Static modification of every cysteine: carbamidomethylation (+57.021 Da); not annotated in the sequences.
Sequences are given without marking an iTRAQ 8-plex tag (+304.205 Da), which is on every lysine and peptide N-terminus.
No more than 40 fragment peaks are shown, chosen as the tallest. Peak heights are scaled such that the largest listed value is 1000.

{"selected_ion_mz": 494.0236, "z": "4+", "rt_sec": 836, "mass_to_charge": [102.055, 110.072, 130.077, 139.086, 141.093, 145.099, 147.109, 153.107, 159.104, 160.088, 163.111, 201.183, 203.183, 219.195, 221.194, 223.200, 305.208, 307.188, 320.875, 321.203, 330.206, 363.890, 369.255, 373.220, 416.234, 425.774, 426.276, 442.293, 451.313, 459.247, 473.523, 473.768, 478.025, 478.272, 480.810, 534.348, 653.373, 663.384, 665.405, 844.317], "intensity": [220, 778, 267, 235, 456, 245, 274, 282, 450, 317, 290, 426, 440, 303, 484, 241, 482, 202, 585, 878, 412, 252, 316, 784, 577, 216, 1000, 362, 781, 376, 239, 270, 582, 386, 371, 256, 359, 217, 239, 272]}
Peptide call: KNHEEEM[Oxidation]K [confident]
Molecular formula: C63[13C]21H141N22[15N]3O26S; Intensity explained: 43%; Cleavages seen: 7 of 7; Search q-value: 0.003; Neutral mass: 1972.065 Da
Fragment matches: 102.055: immonium E | 110.072: immonium H | 305.208: intact tag | 330.206: b3+++ | 369.255: b1++ | 373.220: b4+++ | 416.234: b5+++ | 426.276: b2++ | 451.313: y1 | 459.247: b6+++ | 478.025: parent-CH4SO++++ | 478.272: parent-CH4SO++++ 13C | 534.348: y2-CH4SO

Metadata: Biological source: Penaeus vannamei. Experimental condition: material: hepatopancreas; treatment: white spot syndrome virus infection; time: 12 h post infection. Digestion: trypsin. Instrument of acquisition: Q Exactive HF.